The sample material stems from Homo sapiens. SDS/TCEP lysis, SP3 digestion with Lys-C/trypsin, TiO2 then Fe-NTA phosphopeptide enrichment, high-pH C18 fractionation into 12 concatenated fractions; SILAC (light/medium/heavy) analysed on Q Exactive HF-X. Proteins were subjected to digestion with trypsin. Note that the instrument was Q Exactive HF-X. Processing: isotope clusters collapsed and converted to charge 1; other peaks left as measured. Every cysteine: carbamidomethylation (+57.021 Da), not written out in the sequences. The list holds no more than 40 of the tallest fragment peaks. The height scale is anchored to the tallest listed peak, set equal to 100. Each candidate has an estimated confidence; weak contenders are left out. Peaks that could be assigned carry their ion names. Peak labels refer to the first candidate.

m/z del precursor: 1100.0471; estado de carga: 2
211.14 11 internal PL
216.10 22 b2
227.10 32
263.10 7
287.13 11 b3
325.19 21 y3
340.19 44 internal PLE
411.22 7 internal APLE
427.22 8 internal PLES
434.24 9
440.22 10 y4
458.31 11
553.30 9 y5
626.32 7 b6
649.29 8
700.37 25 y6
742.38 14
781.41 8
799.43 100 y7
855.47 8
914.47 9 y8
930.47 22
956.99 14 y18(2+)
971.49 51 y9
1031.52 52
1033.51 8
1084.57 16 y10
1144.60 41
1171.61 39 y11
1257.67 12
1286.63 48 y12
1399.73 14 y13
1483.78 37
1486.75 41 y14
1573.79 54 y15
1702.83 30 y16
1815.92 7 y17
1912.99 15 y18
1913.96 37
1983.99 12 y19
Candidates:
- SQAPLESSLDSLGDVFLDSGR(+6.02): almost certain, 99%
Elemental formula: C87[13C]6H149N25O36; Calculated mass: 2198.0798 Da; Precursor mass error: -0.1 ppm; Share of listed intensity explained: 67%; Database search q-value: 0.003; Taxon: Homo sapiens; Observed mass: 2198.080 Da; Residues the ladder does not order: S1-Q2, S19-R21